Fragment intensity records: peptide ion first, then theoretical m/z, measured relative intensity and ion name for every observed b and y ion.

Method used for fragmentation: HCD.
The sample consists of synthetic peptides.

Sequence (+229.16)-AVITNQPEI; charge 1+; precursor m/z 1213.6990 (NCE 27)
{301.207, 4%} "b1"
{358.197, 6%} "y3"
{400.276, 15%} "b2"
{486.256, 1%} "y4"
{513.360, 26%} "b3"
{614.407, 17%} "b4"
{728.450, 20%} "b5"
{814.430, 2%} "y7"
{856.509, 100%} "b6"
{913.499, 1%} "y8"
{953.562, 1%} "b7"
{1082.604, 10%} "b8"

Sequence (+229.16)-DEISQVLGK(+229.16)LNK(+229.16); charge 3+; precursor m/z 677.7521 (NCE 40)
{345.197, 62%} "b1"
{376.276, 45%} "y1"
{474.240, 100%} "b2"
{480.834, 10%} "y4^2+"
{490.319, 52%} "y2"
{509.345, 31%} "y5^2+"
{565.887, 34%} "y6^2+"
{587.324, 55%} "b3"
{603.403, 53%} "y3"
{615.421, 17%} "y7^2+"
{674.356, 37%} "b4"
{679.450, 9%} "y8^2+"
{714.927, 42%} "b9^2+"
{722.966, 34%} "y9^2+"
{771.469, 13%} "b10^2+"
{779.508, 17%} "y10^2+"
{802.414, 82%} "b5"
{828.490, 15%} "b11^2+"
{844.030, 16%} "y11^2+"
{901.483, 60%} "b6"
{960.661, 9%} "y4"
{1014.567, 33%} "b7"
{1017.682, 41%} "y5"
{1071.588, 12%} "b8"
{1130.766, 30%} "y6"
{1229.835, 8%} "y7"
{1428.846, 2%} "b9"
{1444.925, 7%} "y9"

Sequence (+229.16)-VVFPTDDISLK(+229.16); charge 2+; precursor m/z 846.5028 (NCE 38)
{329.239, 100%} "b1"
{376.276, 42%} "y1"
{428.307, 98%} "b2"
{489.360, 16%} "y2"
{559.319, 3%} "y8^2+"
{575.375, 52%} "b3"
{576.392, 30%} "y3"
{632.853, 2%} "y9^2+"
{689.476, 24%} "y4"
{773.476, 2%} "b5"
{804.503, 15%} "y5"
{888.503, 8%} "b6"
{919.530, 4%} "y6"
{1003.530, 11%} "b7"
{1020.577, 4%} "y7"
{1116.614, 5%} "b8"
{1117.630, 36%} "y8"
{1203.646, 3%} "b9"
{1264.699, 16%} "y9"
{1316.730, 2%} "b10"
{1363.767, 11%} "y10"

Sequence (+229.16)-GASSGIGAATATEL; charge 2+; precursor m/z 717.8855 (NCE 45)
{132.102, 8%} "y1"
{287.192, 8%} "b1"
{358.229, 13%} "b2"
{445.261, 11%} "b3"
{532.293, 16%} "b4"
{589.314, 100%} "b5"
{702.398, 23%} "b6"
{759.420, 66%} "b7"
{830.457, 27%} "b8"
{901.494, 8%} "b9"

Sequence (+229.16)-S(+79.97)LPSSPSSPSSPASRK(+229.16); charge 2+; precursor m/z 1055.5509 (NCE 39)
{376.276, 68%} "y1"
{397.169, 91%} "b1"
{510.253, 8%} "b2"
{529.811, 17%} "y8^2+"
{532.377, 9%} "y2"
{573.327, 7%} "y9^2+"
{619.409, 11%} "y3"
{665.370, 63%} "y11^2+"
{708.886, 20%} "y12^2+"
{781.369, 6%} "b5"
{787.499, 56%} "y5"
{800.928, 100%} "y14^2+"
{857.470, 33%} "y15^2+"
{874.531, 22%} "y6"
{961.563, 8%} "y7"
{1058.616, 65%} "y8"
{1145.648, 23%} "y9"
{1232.680, 14%} "y10"
{1329.732, 77%} "y11"
{1416.764, 11%} "y12"
{1503.797, 9%} "y13"
{1600.849, 53%} "y14"
{1713.933, 6%} "y15"

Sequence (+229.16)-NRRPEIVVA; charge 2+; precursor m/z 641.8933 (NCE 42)
{189.123, 15%} "y2"
{344.213, 7%} "b1"
{377.238, 5%} "b4^2+"
{441.759, 100%} "b5^2+"
{470.290, 1%} "y8^2+"
{498.301, 26%} "b6^2+"
{500.314, 8%} "b2"
{547.835, 31%} "b7^2+"
{597.369, 20%} "b8^2+"
{627.371, 2%} "y6"
{656.415, 5%} "b3"
{783.472, 7%} "y7"
{939.573, 2%} "y8"
{995.595, 2%} "b6"

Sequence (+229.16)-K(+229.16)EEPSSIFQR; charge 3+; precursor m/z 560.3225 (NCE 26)
{175.119, 25%} "y1"
{294.218, 7%} "b1^2+"
{303.178, 1%} "y2"
{358.739, 27%} "b2^2+"
{417.727, 7%} "y7^2+"
{423.260, 100%} "b3^2+"
{450.246, 3%} "y3"
{471.787, 3%} "b4^2+"
{515.303, 5%} "b5^2+"
{558.819, 17%} "b6^2+"
{563.330, 1%} "y4"
{587.428, 1%} "b1"
{615.361, 40%} "b7^2+"
{650.362, 3%} "y5"
{688.895, 25%} "b8^2+"
{737.394, 2%} "y6"
{752.924, 30%} "b9^2+"
{834.447, 41%} "y7"
{845.513, 3%} "b3"
{963.489, 8%} "y8"
{1092.532, 3%} "y9"

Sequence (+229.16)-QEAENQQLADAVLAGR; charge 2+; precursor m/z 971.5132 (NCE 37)
{175.119, 18%} "y1"
{232.140, 8%} "y2"
{303.178, 11%} "y3"
{358.229, 34%} "b1"
{416.262, 12%} "y4"
{487.271, 40%} "b2"
{515.330, 6%} "y5"
{558.308, 24%} "b3"
{586.367, 100%} "y6"
{687.351, 29%} "b4"
{701.394, 9%} "y7"
{772.431, 11%} "y8"
{801.394, 19%} "b5"
{885.515, 10%} "y9"
{929.453, 20%} "b6"
{1013.574, 8%} "y10"
{1057.511, 19%} "b7"
{1141.632, 6%} "y11"
{1170.595, 7%} "b8"
{1241.632, 4%} "b9"
{1255.675, 15%} "y12"
{1356.659, 14%} "b10"
{1384.718, 7%} "y13"
{1427.696, 5%} "b11"
{1455.755, 13%} "y14"
{1526.765, 3%} "b12"
{1584.798, 10%} "y15"
{1639.849, 1%} "b13"
{1767.907, 5%} "b15"

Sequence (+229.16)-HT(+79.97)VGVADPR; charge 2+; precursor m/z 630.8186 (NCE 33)
{175.119, 5%} "y1"
{272.172, 100%} "y2"
{367.229, 4%} "b1"
{548.243, 1%} "b2"
{647.312, 1%} "b3"
{713.394, 2%} "y7"
{803.401, 1%} "b5"
{989.465, 21%} "b7"

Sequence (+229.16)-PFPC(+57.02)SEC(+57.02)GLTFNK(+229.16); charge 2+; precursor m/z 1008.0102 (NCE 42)
{327.223, 15%} "b1"
{376.276, 62%} "y1"
{474.291, 100%} "b2"
{490.319, 37%} "y2"
{571.344, 2%} "b3"
{637.387, 29%} "y3"
{731.375, 12%} "b4"
{738.435, 24%} "y4"
{818.407, 6%} "b5"
{851.519, 5%} "y5"
{908.540, 9%} "y6"
{947.449, 11%} "b6"
{1068.571, 7%} "y7"
{1107.480, 6%} "b7"
{1164.502, 10%} "b8"
{1277.586, 3%} "b9"
{1284.646, 3%} "y9"